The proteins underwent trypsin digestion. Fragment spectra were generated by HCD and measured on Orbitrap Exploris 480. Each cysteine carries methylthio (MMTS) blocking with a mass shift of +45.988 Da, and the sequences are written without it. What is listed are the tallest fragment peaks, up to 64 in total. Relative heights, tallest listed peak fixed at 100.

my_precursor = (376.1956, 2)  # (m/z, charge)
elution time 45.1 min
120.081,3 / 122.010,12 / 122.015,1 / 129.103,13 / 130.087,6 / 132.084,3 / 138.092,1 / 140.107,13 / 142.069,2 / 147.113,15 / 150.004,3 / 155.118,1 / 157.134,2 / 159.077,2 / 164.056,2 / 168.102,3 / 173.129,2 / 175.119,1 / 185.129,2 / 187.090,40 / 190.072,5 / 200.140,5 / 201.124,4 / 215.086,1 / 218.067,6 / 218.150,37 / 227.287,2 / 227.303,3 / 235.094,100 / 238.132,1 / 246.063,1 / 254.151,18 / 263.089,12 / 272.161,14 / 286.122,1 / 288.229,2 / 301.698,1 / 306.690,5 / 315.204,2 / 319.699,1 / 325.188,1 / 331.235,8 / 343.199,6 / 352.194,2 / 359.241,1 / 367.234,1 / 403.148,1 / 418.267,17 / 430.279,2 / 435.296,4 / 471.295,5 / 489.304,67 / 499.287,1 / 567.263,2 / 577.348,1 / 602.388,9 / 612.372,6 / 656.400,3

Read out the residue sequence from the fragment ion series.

A precursor at m/z 376.1956 with charge 2+ means a neutral mass of 750.377 Da.

Reading the y ions from the C-terminus, with water plus a proton (19.018) as the start:
y1 147.113: +128.095 = K
y2 218.150: +71.037 = A
y3 331.235: +113.085 = L/I
y4 418.267: +87.032 = S
y5 489.304: +71.037 = A
y6 602.388: +113.084 = L/I
Last y ion to MH+: 149.00 = C(+45.99)

The matched peptide reads CLASIAK and has a calculated mass of 750.377 Da. The ladders do not distinguish L from I.

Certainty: 99%
Fragment matches:
mz,ion
235.094,a2
489.304,y5
218.150,y2
254.151,internal LAS-H2O
418.267,y4
147.113,y1
272.161,internal LAS
129.103,y1-H2O
122.010,a1
263.089,b2
602.388,y6
331.235,y3
343.199,internal ASIA
130.087,y1-NH3
471.295,y5-H2O
200.140,y2-H2O
201.124,y2-NH3
185.129,internal LA
159.077,internal AS
157.134,internal LA-CO
403.148,b4-H2O
301.698,y6 2+